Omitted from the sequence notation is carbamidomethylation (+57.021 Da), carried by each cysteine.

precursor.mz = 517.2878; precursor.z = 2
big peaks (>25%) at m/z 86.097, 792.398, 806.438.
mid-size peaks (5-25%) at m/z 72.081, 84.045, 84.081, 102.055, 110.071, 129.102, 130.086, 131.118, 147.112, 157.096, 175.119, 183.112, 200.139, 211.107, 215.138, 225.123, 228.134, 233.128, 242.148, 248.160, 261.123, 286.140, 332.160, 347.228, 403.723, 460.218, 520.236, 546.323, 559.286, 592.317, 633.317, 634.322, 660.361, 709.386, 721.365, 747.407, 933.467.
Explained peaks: y1 +K 147.112; y2 +T 248.160; y3 +V 347.228; y5 +AQ 546.323; y6 +Y 709.386; y7 +P 806.438; y7^2 403.723; b2 +LN 228.134; b5 +PYA 559.286; y1-H2O 129.102; y1-NH3 130.086; b2-NH3 211.107; a2 200.139; internal PY-CO 233.128; internal PY 261.123; internal PYA 332.160; internal PYAQ 460.218; Imm-V 72.081; Imm-Q-NH3 84.045; Imm-K-NH3 84.081; Imm-L/I 86.097
Putative peptide: LNPYAQVTK (0.99)
Modifications: none
Molecular formula: C47H76N12O14
Precursor error: +0.6 ppm
Explained intensity: 69%
Backbone bonds with an ion: 7 of 8
From protein: AAEL009994-PA (AaeL_AAEL009994, Q16U76)
Taxon: Aedes aegypti
Precursor neutral mass: 1032.561 Da

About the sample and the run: Species in the dataset: Aedes aegypti and Dengue virus. The study looks for Aedes aegypti salivary gland proteins that bind dengue virus particles. Sucrose-purified DENV2 virions were incubated with or without salivary gland extract, re-purified on a sucrose gradient and analysed by LC-MS/MS in three biological replicates. Candidate binders were then tested by RNAi in cells and mosquitoes. The digestion used trypsin.